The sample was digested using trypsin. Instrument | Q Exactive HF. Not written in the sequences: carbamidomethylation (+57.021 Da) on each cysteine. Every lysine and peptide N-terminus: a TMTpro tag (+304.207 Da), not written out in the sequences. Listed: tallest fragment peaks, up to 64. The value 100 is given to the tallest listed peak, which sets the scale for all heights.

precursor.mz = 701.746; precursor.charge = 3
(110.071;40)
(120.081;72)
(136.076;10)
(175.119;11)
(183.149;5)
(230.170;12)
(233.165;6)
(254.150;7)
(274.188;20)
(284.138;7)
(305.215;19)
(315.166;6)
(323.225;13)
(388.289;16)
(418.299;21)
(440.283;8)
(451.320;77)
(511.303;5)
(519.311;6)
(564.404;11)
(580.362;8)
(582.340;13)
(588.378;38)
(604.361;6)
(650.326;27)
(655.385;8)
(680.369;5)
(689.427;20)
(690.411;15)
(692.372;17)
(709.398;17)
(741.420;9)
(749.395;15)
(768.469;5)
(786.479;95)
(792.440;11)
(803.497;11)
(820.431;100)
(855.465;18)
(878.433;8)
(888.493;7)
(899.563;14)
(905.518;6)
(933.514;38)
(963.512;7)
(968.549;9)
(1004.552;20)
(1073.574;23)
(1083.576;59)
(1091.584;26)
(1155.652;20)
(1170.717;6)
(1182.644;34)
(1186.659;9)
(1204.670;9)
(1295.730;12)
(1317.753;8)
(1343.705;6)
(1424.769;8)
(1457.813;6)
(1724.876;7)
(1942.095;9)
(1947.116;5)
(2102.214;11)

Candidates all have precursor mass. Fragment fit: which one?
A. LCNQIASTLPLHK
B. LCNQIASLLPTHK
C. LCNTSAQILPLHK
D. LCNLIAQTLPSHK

B; LCNQIASLLPTHK.

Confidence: 0.99
Annotation: immonium H = 110.071, intact tag = 305.215, b1 = 418.299, y1 = 451.320, y2 = 588.378, y3 = 689.427, b3 = 692.372, y4-H2O = 768.469, y4 = 786.479, a4 = 792.440, b4 = 820.431, y5 = 899.563, a5 = 905.518, b5 = 933.514, b6 = 1004.552, b7-H2O = 1073.574, b7 = 1091.584, y8 = 1170.717, b8-H2O = 1186.659, b8 = 1204.670, b9 = 1317.753